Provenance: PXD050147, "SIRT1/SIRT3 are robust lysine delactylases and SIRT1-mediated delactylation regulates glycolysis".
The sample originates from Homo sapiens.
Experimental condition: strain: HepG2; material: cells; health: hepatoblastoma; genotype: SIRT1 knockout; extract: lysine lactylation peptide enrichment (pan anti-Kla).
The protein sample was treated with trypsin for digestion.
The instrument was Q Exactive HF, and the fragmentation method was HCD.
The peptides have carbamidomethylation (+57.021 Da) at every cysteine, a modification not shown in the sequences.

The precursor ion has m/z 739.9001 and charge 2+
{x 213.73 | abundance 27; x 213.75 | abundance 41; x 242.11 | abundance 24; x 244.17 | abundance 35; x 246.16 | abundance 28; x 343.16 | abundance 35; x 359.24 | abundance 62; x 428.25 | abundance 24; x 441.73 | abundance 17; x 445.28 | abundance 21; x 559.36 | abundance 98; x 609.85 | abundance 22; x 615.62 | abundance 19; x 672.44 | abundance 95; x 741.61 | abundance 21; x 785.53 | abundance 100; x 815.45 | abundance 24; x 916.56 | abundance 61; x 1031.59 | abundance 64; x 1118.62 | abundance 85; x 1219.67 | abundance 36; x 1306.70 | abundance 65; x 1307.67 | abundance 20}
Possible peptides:
#1 ATSTSDMLLK(lac)LAR (75%)
#2 something else (25%)
Measured neutral mass: 1477.786 Da
Peak annotations: 785.53 y6+ | 559.36 y4+ | 672.44 y5+ | 1118.62 y9+ | 1306.70 y11+ | 1031.59 y8+ | 359.24 y3+ | 916.56 y7+ | 1219.67 y10+ | 343.16 b4-H2O+ | 246.16 y2+ | 242.11 b3-H2O+